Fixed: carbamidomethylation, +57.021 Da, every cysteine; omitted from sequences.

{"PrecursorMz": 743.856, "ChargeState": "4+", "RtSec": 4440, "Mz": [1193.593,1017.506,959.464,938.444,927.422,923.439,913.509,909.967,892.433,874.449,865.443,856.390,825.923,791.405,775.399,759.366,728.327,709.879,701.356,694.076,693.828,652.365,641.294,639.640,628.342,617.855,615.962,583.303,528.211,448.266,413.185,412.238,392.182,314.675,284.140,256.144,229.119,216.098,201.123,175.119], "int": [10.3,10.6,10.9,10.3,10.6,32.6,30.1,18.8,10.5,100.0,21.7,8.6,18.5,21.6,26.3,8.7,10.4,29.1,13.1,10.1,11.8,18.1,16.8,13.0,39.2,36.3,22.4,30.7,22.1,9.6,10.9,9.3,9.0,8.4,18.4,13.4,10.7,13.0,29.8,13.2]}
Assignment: LSPWEDLSQAPTMDS[+79.9663]PLEKNPRPAGR (0.90)
Theoretical neutral mass: 2971.3899 Da
Matched intensity: 69%
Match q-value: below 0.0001
Protein match: Phospholipid phosphatase-related protein type 2 (Plppr2, Q8VCY8)
Position in protein: 298-323
Species: Mus musculus
Measured neutral mass: 2971.395 Da
Order not fixed by the main ion series: L1-S2, P3-D6, L7-Q9, P11-D14, P16-E18, K19-G25
Annotated peaks: 175.12: y1, 201.12: b2, 216.10: internal-SQ, 256.14: internal-PW-CO, 284.14: internal-PW, 412.24: y11+++, 413.19: internal-PWE, 448.27: y8++, 528.21: internal-PWED, 615.96: y16+++, 617.86: y11++, 639.64: y17+++, 641.29: internal-PWEDL, 652.37: y12-H3PO4++, 693.83: y24++++, 694.08: y24++++ M+1, 701.36: y12++, 709.88: y13-H3PO4++, 728.33: b6, 775.40: y14-H3PO4++, 825.92: y15-H3PO4++, 874.45: y16-H3PO4++, 909.97: y17-H3PO4++, 923.44: y16++, 1017.51: y19-H3PO4++
Another precursor seems to contribute: DLYANTVLSGGTTM[+15.9949]YPGIADR/3 at m/z 744.36, with 229.12: b2, 392.18: b3, 628.34: y6, 791.41: y7, 938.44: y8

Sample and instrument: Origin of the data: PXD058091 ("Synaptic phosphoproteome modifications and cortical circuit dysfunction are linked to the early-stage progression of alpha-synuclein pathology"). Material from Mus musculus was analysed. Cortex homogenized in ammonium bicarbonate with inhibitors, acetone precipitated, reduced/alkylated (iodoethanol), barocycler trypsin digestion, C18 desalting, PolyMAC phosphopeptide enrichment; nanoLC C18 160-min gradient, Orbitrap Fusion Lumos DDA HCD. Peptides were produced with trypsin as the protease. MS/MS on Orbitrap Fusion Lumos, fragmentation by HCD.